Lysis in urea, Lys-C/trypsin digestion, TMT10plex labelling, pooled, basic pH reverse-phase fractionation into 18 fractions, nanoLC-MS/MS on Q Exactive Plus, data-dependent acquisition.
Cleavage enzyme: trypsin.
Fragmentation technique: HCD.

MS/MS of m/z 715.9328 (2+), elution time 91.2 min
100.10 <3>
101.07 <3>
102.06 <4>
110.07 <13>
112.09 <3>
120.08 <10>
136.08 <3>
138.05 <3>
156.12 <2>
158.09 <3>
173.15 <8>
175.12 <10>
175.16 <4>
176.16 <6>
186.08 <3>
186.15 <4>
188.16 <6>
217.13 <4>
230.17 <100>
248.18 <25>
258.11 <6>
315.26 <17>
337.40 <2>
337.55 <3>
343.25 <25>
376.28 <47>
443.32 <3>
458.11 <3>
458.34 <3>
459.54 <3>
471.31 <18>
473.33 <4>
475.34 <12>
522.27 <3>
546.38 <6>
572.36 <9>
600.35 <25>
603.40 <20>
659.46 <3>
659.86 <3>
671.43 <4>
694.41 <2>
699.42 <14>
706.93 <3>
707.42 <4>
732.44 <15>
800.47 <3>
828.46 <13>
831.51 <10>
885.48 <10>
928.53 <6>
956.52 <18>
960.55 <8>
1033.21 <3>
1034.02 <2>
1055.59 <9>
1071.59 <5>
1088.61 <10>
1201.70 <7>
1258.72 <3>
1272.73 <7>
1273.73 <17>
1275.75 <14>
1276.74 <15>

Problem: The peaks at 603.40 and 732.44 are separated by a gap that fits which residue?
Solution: The peaks are 129.04 apart, matching glutamate (E) with residue mass 129.04.

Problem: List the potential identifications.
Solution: [+229.1629]-LQEVEGAVK[+229.1629] (confident, 99%)

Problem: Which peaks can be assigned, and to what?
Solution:
101.07: imm(Q)
102.06: imm(E)
230.17: whole tag
258.11: internal QE
315.26: a1
343.25: b1
376.28: y1
443.32: a2
471.31: b2
475.34: y2
546.38: y3
572.36: a3
600.35: b3
603.40: y4
671.43: a4
699.42: b4
706.93: parent-H2O 2+
707.42: parent-NH3 2+
732.44: y5
800.47: a5
828.46: b5
831.51: y6
885.48: b6
928.53: a7
956.52: b7
960.55: y7
1055.59: b8
1071.59: y8-NH3
1088.61: y8

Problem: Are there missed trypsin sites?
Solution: No, none.

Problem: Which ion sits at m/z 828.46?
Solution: The peak at m/z 828.46 is assigned to b5, which represents the first 5 residues (LQEVE), charge 1+.

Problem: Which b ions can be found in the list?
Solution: b1, b2, b3, b4, b5, b6, b7 and b8.

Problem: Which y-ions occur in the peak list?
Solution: y1, y2, y3, y4, y5, y6, y7 and y8.